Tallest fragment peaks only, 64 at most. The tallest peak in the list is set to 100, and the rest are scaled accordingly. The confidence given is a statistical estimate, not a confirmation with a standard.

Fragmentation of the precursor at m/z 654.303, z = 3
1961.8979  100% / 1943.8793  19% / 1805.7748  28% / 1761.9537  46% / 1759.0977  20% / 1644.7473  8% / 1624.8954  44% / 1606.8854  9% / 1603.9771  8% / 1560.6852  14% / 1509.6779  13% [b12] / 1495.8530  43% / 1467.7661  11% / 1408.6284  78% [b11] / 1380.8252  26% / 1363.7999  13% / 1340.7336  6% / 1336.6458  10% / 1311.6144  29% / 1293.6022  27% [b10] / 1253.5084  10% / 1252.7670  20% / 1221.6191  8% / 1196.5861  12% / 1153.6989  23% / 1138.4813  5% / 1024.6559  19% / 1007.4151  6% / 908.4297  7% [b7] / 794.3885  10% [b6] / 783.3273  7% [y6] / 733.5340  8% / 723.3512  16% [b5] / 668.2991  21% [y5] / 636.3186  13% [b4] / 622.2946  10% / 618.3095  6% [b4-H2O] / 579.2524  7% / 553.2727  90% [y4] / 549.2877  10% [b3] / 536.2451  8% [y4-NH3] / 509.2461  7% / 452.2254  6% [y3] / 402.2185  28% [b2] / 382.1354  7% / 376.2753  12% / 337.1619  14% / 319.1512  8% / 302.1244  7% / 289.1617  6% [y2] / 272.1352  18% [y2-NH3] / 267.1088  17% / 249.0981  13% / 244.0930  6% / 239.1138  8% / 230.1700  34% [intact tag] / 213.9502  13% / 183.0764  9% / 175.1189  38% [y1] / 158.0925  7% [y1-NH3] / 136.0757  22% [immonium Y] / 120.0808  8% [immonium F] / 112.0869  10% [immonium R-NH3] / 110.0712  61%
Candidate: [TMT6plex]-GDFSSANNRDN[Deamidated]TYNR
Probability: 99%
Modifications: a TMT 6/10/11-plex tag on the N-terminus and deamidation on N11
Intensity explained: 39%
Backbone bonds with an ion: 12 of 14
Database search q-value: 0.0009
Order taken from the database: G1-D2, N8-R9

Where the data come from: Species sampled: Homo sapiens. Digestion protease: trypsin. Instrument for these spectra: Q Exactive HF-X. Charge deconvolution was applied to those fragments whose charge was readable.